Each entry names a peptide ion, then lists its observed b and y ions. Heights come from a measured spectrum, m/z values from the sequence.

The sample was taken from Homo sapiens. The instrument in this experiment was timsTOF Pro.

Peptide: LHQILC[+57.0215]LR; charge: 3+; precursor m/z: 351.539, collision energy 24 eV
251.150 30 b2+
288.203 32 y2+
379.209 38 b3+
383.207 42 b6++
448.234 100 y3+
492.293 32 b4+
561.318 27 y4+

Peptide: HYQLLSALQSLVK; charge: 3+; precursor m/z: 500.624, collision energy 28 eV
301.130 63 b2+
344.224 56 y6++
359.265 38 y3+
423.258 57 y8++
429.188 49 b3+
446.297 66 y4+
542.272 100 b4+
574.356 22 y5+
600.372 4 y11++
655.356 23 b5+
687.440 71 y6+
758.477 27 y7+
813.425 28 b7+
845.509 13 y8+

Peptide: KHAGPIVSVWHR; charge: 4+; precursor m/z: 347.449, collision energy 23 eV
246.140 61 b5++
266.161 32 b2+
312.178 54 y2+
342.682 96 y5++
394.220 52 b4+
448.759 100 y7++
491.272 40 b5+
498.257 84 y3+
597.326 19 y4+
684.358 75 y5+
783.426 57 y6+

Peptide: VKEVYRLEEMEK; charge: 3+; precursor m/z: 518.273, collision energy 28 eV
276.155 67 y2+
598.803 72 y9++
663.324 100 y10++
665.281 40 y5+
727.371 88 y11++
778.365 29 y6+

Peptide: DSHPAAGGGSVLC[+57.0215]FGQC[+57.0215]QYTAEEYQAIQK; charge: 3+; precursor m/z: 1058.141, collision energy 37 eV
459.293 82 y4+
605.269 63 b13++
707.314 57 b15++
837.349 45 b10+
851.359 30 b17++
879.457 69 y7+
936.417 100 b11+
1047.444 46 b20++
1062.462 28 y17++
1180.584 27 y10+
1333.105 50 y24++
1393.084 49 b26++

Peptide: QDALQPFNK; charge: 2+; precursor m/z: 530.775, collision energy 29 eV
261.156 41 y2+
315.130 51 b3+
408.224 57 y3+
428.214 40 b4+
505.277 100 y4+
556.273 60 b5+
633.336 23 y5+
746.420 40 y6+
800.394 26 b7+
817.457 53 y7+
932.484 28 y8+

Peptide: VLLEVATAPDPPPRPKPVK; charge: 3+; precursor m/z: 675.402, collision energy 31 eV
213.160 29 b2+
326.244 33 b3+
343.234 50 y3+
455.286 29 b4+
459.798 9 y8++
508.324 100 y9++
554.355 37 b5+
614.364 39 y11++
625.392 34 b6+
649.883 34 y12++
700.406 46 y13++
735.925 63 y14++
785.459 38 y15++
797.477 31 b8+
821.536 4 y7+
841.485 40 b16++
849.981 44 y16++
906.523 33 y17++
918.588 26 y8+
963.065 30 y18++
1015.641 20 y9+
1227.721 23 y11+
1298.758 23 y12+

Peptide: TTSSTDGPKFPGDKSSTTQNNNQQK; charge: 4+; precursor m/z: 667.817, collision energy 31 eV
517.273 36 y4+
593.241 91 b6+
631.316 67 y5+
646.294 100 b13++
745.359 43 y6+
823.890 67 y15++
873.417 56 y7+
1075.513 46 y9+
1076.493 46 b21++
1233.578 26 y23++
1593.739 6 b16+

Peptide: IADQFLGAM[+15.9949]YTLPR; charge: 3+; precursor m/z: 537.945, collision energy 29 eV
272.172 83 y2+
300.155 61 b3+
385.256 77 y3+
428.214 77 b4+
434.223 15 y7++
486.303 100 y4+
575.282 50 b5+
649.367 78 y5+
688.366 36 b6+
745.388 37 b7+
796.402 39 y6+
816.425 41 b8+
867.439 59 y7+
924.461 43 y8+
963.460 50 b9+
1037.545 35 y9+
1184.613 42 y10+
1312.672 27 y11+

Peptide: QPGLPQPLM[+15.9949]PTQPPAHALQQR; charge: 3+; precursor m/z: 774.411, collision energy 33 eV
283.140 77 b3+
376.712 54 y6++
396.224 82 b4+
431.236 15 y3+
493.277 72 b5+
509.283 67 y9++
615.357 33 y5+
621.336 7 b6+
672.363 100 y12++
752.416 61 y6+
823.453 34 y7+
831.472 14 b8+
850.949 62 y15++
920.506 16 y8+
963.504 35 y17++
978.508 30 b9+
1017.559 29 y9+
1145.617 34 y10+